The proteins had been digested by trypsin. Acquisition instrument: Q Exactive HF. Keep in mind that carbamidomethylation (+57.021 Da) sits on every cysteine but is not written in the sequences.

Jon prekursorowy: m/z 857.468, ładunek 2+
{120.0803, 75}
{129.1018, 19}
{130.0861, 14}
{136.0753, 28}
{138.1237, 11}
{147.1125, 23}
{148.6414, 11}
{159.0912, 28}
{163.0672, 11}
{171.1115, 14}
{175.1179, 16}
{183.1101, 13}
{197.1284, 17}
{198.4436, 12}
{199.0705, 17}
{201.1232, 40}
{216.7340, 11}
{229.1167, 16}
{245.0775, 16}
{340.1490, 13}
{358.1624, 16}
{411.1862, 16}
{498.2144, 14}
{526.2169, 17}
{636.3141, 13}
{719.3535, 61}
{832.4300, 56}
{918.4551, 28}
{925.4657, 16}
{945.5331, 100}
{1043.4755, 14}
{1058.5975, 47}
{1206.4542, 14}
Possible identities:
* EDLANLIIIGSEEAVK (prob. 0.90)
Monoisotopic mass: 1712.9196 Da; Bond coverage: 7 of 15; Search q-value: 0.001; Precursor neutral mass: 1712.921 Da
Peak annotations: y1 (147.1125) | y7 (719.3535) | y8 (832.4300) | y9 (945.5331) | y10 (1058.5975) | b2 (245.0775) | b3 (358.1624) | y1-H2O (129.1018) | y1-NH3 (130.0861) | b3-H2O (340.1490) | b4-H2O (411.1862) | b5-NH3 (526.2169) | internal-IG (171.1115) | internal-DL-CO (201.1232) | internal-DL (229.1167)